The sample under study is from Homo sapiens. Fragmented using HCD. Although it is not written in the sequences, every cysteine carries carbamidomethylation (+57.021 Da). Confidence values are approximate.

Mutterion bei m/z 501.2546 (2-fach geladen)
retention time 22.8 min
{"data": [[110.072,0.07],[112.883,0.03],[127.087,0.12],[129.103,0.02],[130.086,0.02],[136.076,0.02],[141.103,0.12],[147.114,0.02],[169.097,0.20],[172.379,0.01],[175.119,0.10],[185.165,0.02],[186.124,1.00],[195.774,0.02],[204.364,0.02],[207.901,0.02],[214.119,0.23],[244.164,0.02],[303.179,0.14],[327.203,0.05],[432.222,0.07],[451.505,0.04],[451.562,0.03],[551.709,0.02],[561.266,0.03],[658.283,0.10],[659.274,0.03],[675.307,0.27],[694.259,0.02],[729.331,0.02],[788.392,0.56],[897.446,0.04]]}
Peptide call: NVLNEEQR (prob. 99%)
Chemical formula: C40H68N14O16 | Monoisotopic mass: 1000.4938 Da | Intensity explained: 73% | Source protein: Catalase (CAT, P04040) | Residues: 449-456 | Taxon: Homo sapiens
Assignments: a2 at 186.124, y6 at 788.392, y5 at 675.307, b2 at 214.119, y2 at 303.179, y5-17 at 658.283, y1 at 175.119, y3 at 432.222, b3 at 327.203, y4 at 561.266